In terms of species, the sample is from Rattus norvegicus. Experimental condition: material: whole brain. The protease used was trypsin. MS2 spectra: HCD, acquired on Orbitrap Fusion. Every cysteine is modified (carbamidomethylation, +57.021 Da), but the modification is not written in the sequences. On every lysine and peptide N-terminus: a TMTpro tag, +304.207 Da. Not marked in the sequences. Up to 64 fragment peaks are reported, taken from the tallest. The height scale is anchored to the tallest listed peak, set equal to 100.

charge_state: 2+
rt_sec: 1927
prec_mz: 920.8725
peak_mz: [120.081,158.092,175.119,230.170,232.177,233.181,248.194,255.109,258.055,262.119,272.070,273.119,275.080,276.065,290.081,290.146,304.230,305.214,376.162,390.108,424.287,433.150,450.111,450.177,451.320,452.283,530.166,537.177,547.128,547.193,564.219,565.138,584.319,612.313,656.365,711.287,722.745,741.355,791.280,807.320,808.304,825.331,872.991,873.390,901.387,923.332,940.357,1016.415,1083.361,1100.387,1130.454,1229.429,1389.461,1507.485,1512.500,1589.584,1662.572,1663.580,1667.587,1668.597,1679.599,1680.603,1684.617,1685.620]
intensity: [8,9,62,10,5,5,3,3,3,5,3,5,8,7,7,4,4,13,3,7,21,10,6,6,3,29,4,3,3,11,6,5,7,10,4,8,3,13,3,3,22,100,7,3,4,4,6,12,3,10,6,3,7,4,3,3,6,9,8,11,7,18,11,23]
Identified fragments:
175.12	y1
290.15	y2
450.18	y3
564.22	y4
711.29	y5
825.33	y6
940.36	y7
1100.39	y8
1229.43	y9
1389.46	y10
452.28	b1
612.31	b2
741.36	b3
901.39	b4
1016.42	b5
1130.45	b6
158.09	y1-NH3
273.12	y2-NH3
433.15	y3-NH3
547.19	y4-NH3
807.32	y6-H2O
808.30	y6-NH3
923.33	y7-NH3
1083.36	y8-NH3
424.29	a1
584.32	a2
873.39	a4
262.12	NF internal
272.07	CE-H2O internal
275.08	NC internal
276.07	CD internal
290.08	CE internal
376.16	NFN internal
390.11	CDN internal
450.11	CEC internal
537.18	CDNF internal
565.14	CECD internal
120.08	immonium F
305.21	tag ion
Peptide: FCECDNFNCDR (99%)
Modified residues: only the fixed ones
Calculated monoisotopic mass: 1839.7299 Da
Precursor mass error: +0.3 ppm
Backbone bonds with an ion: 10 of 10
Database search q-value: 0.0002
Species: Rattus norvegicus